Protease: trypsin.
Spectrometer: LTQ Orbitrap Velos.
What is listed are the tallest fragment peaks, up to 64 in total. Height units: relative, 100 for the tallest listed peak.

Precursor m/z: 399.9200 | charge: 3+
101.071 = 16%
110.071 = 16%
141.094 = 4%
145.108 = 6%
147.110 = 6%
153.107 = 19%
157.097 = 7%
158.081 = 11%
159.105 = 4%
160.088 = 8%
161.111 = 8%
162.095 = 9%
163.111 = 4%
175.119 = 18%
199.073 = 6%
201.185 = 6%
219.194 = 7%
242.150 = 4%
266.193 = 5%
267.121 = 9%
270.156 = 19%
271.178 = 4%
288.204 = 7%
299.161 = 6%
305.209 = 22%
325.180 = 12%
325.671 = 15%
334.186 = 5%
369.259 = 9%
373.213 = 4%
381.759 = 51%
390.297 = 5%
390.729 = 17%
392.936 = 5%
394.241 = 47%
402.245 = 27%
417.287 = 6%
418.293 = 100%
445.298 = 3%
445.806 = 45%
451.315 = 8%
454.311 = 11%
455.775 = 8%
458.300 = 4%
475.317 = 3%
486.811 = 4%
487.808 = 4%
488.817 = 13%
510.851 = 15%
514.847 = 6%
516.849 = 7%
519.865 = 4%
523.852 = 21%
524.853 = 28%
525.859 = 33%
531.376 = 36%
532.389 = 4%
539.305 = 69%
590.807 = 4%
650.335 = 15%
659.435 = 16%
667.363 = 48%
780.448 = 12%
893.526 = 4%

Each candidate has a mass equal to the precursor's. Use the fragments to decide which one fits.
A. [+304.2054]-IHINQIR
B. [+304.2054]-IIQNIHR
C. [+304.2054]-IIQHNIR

C, [+304.2054]-IIQHNIR. Matched b and y ions stand at 6 for A, 10 for B and 13 for C.

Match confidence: 99%
Assigned peaks: imm Q = 101.07 | imm H = 110.07 | y1 = 175.12 | IQ internal = 242.15 | y4^2 = 270.16 | y2-NH3 = 271.18 | y2 = 288.20 | y5-NH3^2 = 325.67 | y5^2 = 334.19 | a1 = 390.30 | y6^2 = 390.73 | precursor-NH3^3 = 394.24 | y3 = 402.25 | b1 = 418.29 | b5^2 = 455.78 | b2 = 531.38 | y4 = 539.31 | y5-NH3 = 650.34 | b3 = 659.44 | y5 = 667.36 | y6 = 780.45